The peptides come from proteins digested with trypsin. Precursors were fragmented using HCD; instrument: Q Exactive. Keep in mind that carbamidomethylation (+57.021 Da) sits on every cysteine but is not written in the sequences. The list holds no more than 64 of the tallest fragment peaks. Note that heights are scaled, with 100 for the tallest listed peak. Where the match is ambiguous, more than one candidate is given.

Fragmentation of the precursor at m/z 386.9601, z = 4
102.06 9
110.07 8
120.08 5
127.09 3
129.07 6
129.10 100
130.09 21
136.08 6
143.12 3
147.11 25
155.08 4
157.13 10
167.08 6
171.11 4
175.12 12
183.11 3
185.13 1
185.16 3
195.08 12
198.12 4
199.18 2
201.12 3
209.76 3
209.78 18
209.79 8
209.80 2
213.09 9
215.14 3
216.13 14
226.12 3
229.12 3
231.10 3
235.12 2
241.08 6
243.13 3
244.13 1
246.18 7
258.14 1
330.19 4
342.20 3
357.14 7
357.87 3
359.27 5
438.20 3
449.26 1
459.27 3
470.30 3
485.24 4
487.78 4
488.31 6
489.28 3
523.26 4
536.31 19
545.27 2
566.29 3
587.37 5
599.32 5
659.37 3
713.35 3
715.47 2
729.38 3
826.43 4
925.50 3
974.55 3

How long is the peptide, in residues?
Residue count: 14.

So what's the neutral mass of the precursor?
It is 1543.811 Da, since (m/z − 1.00728) × 4 gives that value.

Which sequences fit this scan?
EESKPGSDKVELVK
Chance of being right: 99%
Also possible: n/a

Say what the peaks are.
{"a1": 102.06, "y1-H2O": 129.10, "y1-NH3": 130.09, "y1": 147.11, "a2": 231.10, "b2-H2O": 241.08, "y2": 246.18, "int. VEL": 342.20, "int. PGSD": 357.14, "y10+++": 357.87, "y3": 359.27, "y8++": 459.27, "y4-H2O": 470.30, "int. PGSDK": 485.24, "y9++": 487.78, "y4": 488.31, "y10++": 536.31, "y5": 587.37, "y6": 715.47, "y9": 974.55}

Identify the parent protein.
Uncharacterized protein (BOX15_Mlig021321g1, A0A267E929), residues 72 to 85 (not unique: other genes encoding it, 2).

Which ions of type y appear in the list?
y1, y2, y3, y4, y5, y6, y8, y9 and y10.

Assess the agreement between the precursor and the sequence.
A theoretical m/z of 386.9596 puts the error at +1.3 ppm.